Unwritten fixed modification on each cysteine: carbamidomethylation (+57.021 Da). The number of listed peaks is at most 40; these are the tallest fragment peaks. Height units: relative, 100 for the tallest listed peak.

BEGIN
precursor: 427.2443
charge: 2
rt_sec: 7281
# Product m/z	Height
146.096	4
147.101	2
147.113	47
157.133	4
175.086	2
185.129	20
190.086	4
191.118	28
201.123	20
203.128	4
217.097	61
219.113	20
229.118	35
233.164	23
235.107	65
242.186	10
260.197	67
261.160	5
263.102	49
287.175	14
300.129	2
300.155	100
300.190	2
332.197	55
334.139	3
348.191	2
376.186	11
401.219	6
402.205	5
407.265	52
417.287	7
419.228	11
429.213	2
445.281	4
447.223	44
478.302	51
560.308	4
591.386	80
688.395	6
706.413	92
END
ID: FDLAFIK 99%
Modified residues: none; Calculated monoisotopic mass: 852.4745 Da; Precursor mass error: -0.6 ppm; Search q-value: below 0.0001; Source protein: Succinate--CoA ligase [ADP-forming] subunit beta (sucC, Q6MGW1); Position in protein: 248-254; Organism: Bdellovibrio bacteriovorus; Order not fixed by the main ion series: none
Matched peaks:
ion	m/z
y1	147.113
internal LA-CO	157.133
internal LA	185.129
internal AF-CO	191.118
internal DL-CO	201.123
internal AF	219.113
internal DL	229.118
internal FI-CO	233.164
a2	235.107
y2-H2O	242.186
y2	260.197
internal FI	261.160
b2	263.102
internal DLA	300.155
internal LAF	332.197
a3	348.191
b3	376.186
y3	407.265
a4	419.228
b4-H2O	429.213
internal LAFI	445.281
b4	447.223
y4	478.302
y5	591.386
y6	706.413

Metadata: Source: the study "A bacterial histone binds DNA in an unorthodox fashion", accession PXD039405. Sample conditions: organism: Bdellovibrio bacteriovorus; material: cells; extract: whole cell extract; method: Q Exactive, HCD, 120 min gradient. Proteins were digested with trypsin. Peptides were fragmented with HCD.